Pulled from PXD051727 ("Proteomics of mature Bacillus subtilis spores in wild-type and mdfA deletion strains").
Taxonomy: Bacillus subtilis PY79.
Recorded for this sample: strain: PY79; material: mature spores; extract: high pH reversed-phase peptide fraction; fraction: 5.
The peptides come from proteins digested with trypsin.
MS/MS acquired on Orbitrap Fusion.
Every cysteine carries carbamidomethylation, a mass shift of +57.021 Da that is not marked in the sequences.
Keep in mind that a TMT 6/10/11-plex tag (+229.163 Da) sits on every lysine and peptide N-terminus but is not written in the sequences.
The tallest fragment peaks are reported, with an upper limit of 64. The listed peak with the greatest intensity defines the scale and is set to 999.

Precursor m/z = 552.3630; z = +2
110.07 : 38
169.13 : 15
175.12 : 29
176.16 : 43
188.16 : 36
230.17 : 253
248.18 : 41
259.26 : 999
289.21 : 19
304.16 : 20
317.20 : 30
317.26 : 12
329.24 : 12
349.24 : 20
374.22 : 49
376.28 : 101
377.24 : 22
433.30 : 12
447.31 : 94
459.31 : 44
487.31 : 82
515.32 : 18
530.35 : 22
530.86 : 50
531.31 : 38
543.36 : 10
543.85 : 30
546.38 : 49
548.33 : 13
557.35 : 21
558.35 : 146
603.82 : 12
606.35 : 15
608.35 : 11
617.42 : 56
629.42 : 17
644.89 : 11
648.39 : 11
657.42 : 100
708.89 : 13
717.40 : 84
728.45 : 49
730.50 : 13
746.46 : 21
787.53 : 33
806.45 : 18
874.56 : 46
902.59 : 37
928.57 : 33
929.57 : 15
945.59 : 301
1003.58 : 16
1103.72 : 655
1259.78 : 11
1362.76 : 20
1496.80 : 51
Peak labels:
  376.28 y1 +K
  447.31 y2 +A
  546.38 y3 +V
  617.42 y4 +A
  730.50 y5 +L
  787.53 y6 +G
  317.20 b1 +S
  374.22 b2 +G
  487.31 b3 +L
  558.35 b4 +A
  657.42 b5 +V
  728.45 b6 +A
  289.21 a1
  459.31 a3
  530.35 a4
  629.42 a5
  543.36 precursor-H2O^2
  543.85 precursor-NH3^2
  1103.72 precursor
  230.17 cleaved tag
ID: SGLAVAK
Match confidence: 99%
Modifications: only the fixed ones
Precursor error: -0.1 ppm
Bonds covered: 6 of 6
Protein match: PhoH-like protein (phoH, P46343)
Residues: 277-283
Organism: Bacillus subtilis
Measured neutral mass: 1102.711 Da
Residues the ladder does not order: none